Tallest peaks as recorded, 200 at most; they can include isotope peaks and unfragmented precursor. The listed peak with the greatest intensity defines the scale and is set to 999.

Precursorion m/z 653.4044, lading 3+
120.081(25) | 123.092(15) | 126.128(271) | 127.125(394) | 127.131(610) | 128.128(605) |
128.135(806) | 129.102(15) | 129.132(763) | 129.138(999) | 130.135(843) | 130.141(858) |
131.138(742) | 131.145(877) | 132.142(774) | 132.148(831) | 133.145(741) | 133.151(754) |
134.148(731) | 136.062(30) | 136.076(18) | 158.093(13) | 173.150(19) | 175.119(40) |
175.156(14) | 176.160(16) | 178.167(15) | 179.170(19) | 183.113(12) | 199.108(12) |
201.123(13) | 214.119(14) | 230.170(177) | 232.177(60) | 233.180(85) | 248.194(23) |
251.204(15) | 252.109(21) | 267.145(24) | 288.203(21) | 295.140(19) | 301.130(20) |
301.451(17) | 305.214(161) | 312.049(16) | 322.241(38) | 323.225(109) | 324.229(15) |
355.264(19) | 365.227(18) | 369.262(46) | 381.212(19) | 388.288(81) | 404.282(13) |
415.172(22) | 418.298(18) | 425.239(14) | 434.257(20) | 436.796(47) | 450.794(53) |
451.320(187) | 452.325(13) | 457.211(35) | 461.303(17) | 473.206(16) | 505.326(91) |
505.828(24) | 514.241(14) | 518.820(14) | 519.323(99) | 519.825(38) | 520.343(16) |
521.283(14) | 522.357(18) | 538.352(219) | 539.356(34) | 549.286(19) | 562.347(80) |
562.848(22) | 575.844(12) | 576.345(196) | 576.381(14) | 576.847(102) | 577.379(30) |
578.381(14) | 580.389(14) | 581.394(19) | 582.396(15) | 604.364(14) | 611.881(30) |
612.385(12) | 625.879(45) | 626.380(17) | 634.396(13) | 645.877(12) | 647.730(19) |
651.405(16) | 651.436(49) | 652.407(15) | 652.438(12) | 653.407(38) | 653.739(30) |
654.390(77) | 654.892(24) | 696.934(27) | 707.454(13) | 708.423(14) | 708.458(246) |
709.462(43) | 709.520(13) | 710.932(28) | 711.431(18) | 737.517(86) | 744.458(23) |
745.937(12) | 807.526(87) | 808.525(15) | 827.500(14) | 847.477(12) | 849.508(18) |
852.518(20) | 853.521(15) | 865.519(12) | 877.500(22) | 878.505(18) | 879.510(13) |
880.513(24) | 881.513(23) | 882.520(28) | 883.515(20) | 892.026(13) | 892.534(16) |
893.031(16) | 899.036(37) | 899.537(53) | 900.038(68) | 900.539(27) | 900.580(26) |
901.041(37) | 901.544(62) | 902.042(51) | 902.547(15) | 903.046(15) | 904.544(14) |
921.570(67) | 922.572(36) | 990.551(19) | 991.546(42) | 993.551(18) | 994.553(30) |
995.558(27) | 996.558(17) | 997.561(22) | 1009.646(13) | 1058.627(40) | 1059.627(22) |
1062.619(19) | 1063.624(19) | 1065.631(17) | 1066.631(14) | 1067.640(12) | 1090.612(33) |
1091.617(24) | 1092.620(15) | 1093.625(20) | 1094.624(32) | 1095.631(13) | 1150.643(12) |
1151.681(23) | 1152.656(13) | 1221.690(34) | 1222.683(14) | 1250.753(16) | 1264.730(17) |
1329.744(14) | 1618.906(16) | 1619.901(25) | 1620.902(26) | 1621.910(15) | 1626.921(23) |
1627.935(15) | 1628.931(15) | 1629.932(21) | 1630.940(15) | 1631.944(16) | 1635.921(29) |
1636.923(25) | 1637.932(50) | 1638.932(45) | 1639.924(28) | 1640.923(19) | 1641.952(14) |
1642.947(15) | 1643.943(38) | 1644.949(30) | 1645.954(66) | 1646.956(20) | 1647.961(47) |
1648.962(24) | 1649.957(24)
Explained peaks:
451.320  y1
538.352  y2
651.436  y3
708.458  y4
807.526  y5
921.570  y6
1058.627  y7
1221.690  y8
737.517  b1
369.262  b1 2+
900.580  b2
450.794  b2 2+
519.323  b3 2+
1151.681  b4
576.345  b4 2+
1250.753  b5
625.879  b5 2+
710.932  b7 2+
520.343  y2-H2O
904.544  y6-NH3
645.877  b6-NH3 2+
745.937  b8-NH3 2+
709.520  a1
1009.646  a3
647.730  precursor-NH3 3+
653.407  precursor 3+
415.172  internal YHN
514.241  internal YHNV
136.076  imm Y
305.214  tag ion
126.128  tag reporter
127.125  tag reporter
127.131  tag reporter
128.128  tag reporter
128.135  tag reporter
129.132  tag reporter
129.138  tag reporter
130.135  tag reporter
130.141  tag reporter
131.138  tag reporter
131.145  tag reporter
132.142  tag reporter
132.148  tag reporter
133.145  tag reporter
133.151  tag reporter
134.148  tag reporter
452.325  y1 13C
519.825  b3 2+ 13C
539.356  y2 13C
576.847  b4 2+ 13C
626.380  b5 2+ 13C
652.438  y3 13C
653.739  precursor 3+ 13C
709.462  y4 13C
711.431  b7 2+ 13C
808.525  y5 13C
922.572  y6 13C
1059.627  y7 13C
1222.683  y8 13C
Candidates, best first: {"(+304.21)-K(+304.21)YHNVGLSK(+304.21)": "99%"}
Molecular formula: C71[13C]21H151N17[15N]6O22 | Calculated monoisotopic mass: 1957.1931 Da | Mass error: -0.9 ppm | Intensity explained: 79% | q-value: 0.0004 | Source protein: Heterogeneous nuclear ribonucleoprotein D0 (Hnrnpd, Q60668) | Taxon: Mus musculus | Order taken from the database: none

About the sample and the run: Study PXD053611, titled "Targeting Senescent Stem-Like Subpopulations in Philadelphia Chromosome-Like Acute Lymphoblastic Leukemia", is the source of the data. The sample was obtained from Mus musculus. Enzymatic digestion was performed using trypsin. Data were collected with HCD fragmentation on Q Exactive HF.